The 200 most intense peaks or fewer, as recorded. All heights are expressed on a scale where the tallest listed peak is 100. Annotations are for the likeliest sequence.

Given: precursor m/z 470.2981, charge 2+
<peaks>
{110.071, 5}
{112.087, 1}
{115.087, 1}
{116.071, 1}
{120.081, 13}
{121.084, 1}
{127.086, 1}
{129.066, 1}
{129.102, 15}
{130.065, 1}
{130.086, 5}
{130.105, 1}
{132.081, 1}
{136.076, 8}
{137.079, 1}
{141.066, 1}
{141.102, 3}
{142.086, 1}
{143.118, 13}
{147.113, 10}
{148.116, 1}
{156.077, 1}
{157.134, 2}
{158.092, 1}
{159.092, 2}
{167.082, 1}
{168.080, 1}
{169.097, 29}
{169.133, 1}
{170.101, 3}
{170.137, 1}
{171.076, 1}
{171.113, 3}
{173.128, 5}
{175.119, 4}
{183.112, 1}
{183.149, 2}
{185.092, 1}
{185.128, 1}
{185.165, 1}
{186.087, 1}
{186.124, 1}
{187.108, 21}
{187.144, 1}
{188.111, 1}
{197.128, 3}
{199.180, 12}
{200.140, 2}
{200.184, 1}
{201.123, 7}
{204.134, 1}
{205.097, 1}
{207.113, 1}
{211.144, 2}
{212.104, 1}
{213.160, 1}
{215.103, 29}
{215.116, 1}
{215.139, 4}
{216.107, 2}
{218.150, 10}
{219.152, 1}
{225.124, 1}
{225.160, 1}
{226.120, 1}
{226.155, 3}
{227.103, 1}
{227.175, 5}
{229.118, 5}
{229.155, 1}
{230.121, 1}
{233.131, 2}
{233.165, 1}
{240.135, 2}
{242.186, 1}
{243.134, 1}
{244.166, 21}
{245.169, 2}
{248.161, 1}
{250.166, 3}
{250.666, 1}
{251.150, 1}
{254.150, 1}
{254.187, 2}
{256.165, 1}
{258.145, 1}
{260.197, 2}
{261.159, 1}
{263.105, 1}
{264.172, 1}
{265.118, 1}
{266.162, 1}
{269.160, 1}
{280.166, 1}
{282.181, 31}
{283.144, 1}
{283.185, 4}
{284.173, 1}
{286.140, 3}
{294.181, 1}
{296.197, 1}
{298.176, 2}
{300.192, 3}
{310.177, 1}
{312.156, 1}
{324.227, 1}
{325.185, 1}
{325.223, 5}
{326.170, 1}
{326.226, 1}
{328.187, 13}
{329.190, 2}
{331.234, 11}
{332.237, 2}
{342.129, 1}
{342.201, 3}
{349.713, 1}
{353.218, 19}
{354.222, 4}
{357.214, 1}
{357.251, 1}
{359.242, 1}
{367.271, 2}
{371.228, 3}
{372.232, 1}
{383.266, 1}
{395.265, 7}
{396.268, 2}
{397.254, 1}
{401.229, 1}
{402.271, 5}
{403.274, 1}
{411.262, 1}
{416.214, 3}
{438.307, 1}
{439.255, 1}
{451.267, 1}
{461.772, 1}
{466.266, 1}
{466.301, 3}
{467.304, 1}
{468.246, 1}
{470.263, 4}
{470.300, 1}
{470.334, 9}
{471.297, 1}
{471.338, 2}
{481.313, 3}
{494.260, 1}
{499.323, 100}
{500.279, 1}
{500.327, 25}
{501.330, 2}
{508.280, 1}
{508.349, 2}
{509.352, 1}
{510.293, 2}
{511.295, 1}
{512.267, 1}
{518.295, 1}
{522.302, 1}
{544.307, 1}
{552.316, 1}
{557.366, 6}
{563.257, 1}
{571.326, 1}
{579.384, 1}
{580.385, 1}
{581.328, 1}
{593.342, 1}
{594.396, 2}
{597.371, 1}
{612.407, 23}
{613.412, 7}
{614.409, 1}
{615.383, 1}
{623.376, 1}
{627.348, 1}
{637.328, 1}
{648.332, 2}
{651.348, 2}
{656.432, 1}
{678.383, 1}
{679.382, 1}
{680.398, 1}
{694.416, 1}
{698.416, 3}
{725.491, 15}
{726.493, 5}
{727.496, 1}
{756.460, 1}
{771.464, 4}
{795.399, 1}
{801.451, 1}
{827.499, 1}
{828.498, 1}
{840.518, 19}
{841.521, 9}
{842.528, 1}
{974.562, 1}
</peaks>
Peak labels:
- y1+, 147.11
- y2+, 218.15
- y3+, 331.23
- y4+, 402.27
- y5+, 499.32
- y5++, 250.17
- y6+, 612.41
- y7+, 725.49
- y8+, 840.52
- b2+, 215.10
- b3+, 328.19
- y1-H2O+, 129.10
- y1-NH3+, 130.09
- y2-H2O+, 200.14
- y2-NH3+, 201.12
- b3-H2O+, 310.18
- a2+, 187.11
- a3+, 300.19
- precursor++, 470.30
- PA-CO internal, 141.10
- AL-CO internal, 157.13
- PA internal, 169.10
- IP-CO internal, 183.15
- AL internal, 185.13
- II-CO internal, 199.18
- IP internal, 211.14
- II internal, 227.18
- DI internal, 229.12
- ALA internal, 256.17
- IPA internal, 282.18
- IIP internal, 324.23
- DII internal, 342.20
- PALA internal, 353.22
- IIPA internal, 395.27
- DIIP internal, 439.26
- y1-H2O+ M+1, 130.11
- y1+ M+1, 148.12
- PA internal M+1, 170.10
- a2+ M+1, 188.11
- II-CO internal M+1, 200.18
- b2+ M+1, 216.11
- y2+ M+1, 219.15
- DI internal M+1, 230.12
- y5++ M+1, 250.67
- IPA internal M+1, 283.19
- b3+ M+1, 329.19
- y3+ M+1, 332.24
- PALA internal M+1, 354.22
- IIPA internal M+1, 396.27
- y4+ M+1, 403.27
- y5+ M+1, 500.33
- y5+ M+2, 501.33
- y6+ M+1, 613.41
- y6+ M+2, 614.41
- y7+ M+1, 726.49
- y7+ M+2, 727.50
- y8+ M+1, 841.52
- y8+ M+2, 842.53
Candidate sequences:
- VDIIPALAK - very high
Formula: C44H78N10O12 | Theoretical neutral mass: 938.5801 Da | Error: +1.7 ppm | Backbone bonds with an ion: 8 of 8 | Neutral mass: 938.582 Da

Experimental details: Proteins were cut into peptides with trypsin. Spectra were acquired by HCD fragmentation; the instrument was Orbitrap Exploris 480.